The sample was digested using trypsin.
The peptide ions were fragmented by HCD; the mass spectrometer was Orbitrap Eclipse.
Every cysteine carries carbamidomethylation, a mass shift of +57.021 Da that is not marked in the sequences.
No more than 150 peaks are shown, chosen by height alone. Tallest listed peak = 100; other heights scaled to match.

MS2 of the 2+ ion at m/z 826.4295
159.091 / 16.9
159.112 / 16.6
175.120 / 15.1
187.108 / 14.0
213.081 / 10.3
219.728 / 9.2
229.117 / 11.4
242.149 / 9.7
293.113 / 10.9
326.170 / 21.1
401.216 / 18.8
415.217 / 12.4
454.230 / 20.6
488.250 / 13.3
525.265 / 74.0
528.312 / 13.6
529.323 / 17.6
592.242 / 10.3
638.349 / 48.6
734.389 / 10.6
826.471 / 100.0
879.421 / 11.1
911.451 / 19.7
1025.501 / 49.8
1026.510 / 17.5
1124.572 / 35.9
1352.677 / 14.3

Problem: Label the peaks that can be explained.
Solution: a2 159.112 | y1 175.120 | b2 187.108 | internal LD 229.117 | y3 401.216 | b4 415.217 | y4 488.250 | b5 528.312 | y7 911.451 | y8 1025.501 | y8 iso1 1026.510 | y9 1124.572 | y11 1352.677

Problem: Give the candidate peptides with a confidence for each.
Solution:
* SVLDLVNYFLSPER: 90%

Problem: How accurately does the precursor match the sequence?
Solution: The error is -10.5 ppm relative to the theoretical m/z of 826.4381.

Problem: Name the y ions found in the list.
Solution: y1, y3, y4, y7, y8, y9 and y11.